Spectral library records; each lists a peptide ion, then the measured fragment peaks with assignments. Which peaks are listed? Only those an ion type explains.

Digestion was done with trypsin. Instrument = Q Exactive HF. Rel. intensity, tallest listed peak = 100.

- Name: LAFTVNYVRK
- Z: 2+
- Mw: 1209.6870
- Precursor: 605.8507
1026.572|54% <y8+>,
879.501|57% <y7+>,
778.451|44% <y6+>,
679.383|100% <y5+>,
565.347|17% <y4+>,
440.255|16% <y7++>,
249.123|18% <internal FT>,
221.129|11% <internal FT-CO>,
185.128|50% <b2+>,
157.133|16% <a2+>
END
Reliability: almost certain

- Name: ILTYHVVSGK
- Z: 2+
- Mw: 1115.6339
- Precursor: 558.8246
1003.549|22% <y9+>,
890.471|74% <y8+>,
789.427|32% <y7+>,
727.416|4% <b6+>,
628.352|4% <b5+>,
626.362|46% <y6+>,
515.259|11% <internal LTYH>,
502.286|23% <y9++>,
501.246|41% <internal TYHV>,
493.276|13% <y9-H2O++>,
489.303|36% <y5+>,
445.737|19% <y8++>,
436.735|5% <y8-H2O++>,
402.177|56% <internal TYH>,
400.197|17% <internal YHV>,
395.217|14% <y7++>,
390.234|40% <y4+>,
384.166|5% <internal TYH-H2O>,
336.204|14% <internal HVV>,
328.221|15% <b3+>,
313.684|20% <y6++>,
310.213|15% <b3-H2O+>,
301.129|12% <internal YH>,
291.166|35% <y3+>,
265.118|4% <internal TY>,
237.124|18% <internal TY-CO>,
227.175|41% <b2+>,
215.139|6% <internal LT>,
204.134|19% <y2+>,
199.180|100% <a2+>,
187.143|2% <internal LT-CO>,
186.124|4% <y2-H2O+>
END
Reliability: almost certain

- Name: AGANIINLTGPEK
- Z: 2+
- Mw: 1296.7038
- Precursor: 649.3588
984.573|15% <y9+>,
871.483|100% <y8+>,
758.399|70% <y7+>,
644.358|14% <y6+>,
531.277|54% <y5+>,
430.231|70% <y4+>,
427.228|16% <b5+>,
410.206|15% <b5-NH3+>,
399.236|17% <a5+>,
373.208|30% <y3+>,
314.147|33% <b4+>,
243.108|11% <internal GAN>,
228.133|11% <internal NI>,
200.139|16% <internal NI-CO>,
200.103|12% <b3+>,
186.087|26% <internal AN>,
155.081|10% <internal GP>
END
Reliability: almost certain

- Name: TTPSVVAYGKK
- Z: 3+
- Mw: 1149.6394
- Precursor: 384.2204
851.503|77% <y8+>,
764.463|21% <y7+>,
665.398|57% <y6+>,
566.325|64% <y5+>,
495.293|65% <y4+>,
474.780|20% <y9++>,
332.228|58% <y3+>,
284.159|29% <internal PSV>,
275.208|24% <y2+>,
266.149|25% <internal PSV-H2O>,
203.102|32% <b2+>,
186.123|84% <internal GK>,
185.091|54% <b2-H2O+>,
175.107|100% <a2+>
END
Reliability: almost certain

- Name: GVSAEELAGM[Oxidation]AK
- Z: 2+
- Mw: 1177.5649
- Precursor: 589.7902
864.424|96% <y8+>,
735.373|47% <y7+>,
606.326|43% <y6+>,
493.244|100% <y5+>,
422.209|90% <y4+>,
244.129|35% <b3+>,
226.119|40% <b3-H2O+>,
218.149|35% <y2+>,
159.077|29% <internal SA>,
157.097|54% <b2+>
END
Reliability: almost certain